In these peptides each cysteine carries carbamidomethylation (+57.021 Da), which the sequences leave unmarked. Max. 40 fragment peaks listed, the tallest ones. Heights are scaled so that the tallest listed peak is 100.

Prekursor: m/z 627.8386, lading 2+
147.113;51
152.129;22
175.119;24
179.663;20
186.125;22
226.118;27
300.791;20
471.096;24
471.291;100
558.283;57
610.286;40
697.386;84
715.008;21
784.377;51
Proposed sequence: KGSAVDPEPQVK
Estimated confidence: 90%
Modifications: none
Calculated mass: 1253.6616 Da
Error: +0.9 ppm
Explained intensity: 69%
Backbone bonds with an ion: 4 of 11
Protein's organism: Rattus norvegicus
Assignments:
471.29,y4
697.39,y6
558.28,b6
784.38,b8
147.11,y1
226.12,int. PQ
186.13,b2

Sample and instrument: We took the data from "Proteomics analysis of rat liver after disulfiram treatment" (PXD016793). The sample material stems from Rattus norvegicus. Conditions of this sample: strain: Sprague-Dawley; material: liver; treatment: disulfiram; dose: 100 mg/kg body weight; medium: standard diet; time: 12 weeks. For digestion, trypsin was used. Instrument: Q Exactive; fragmentation: HCD.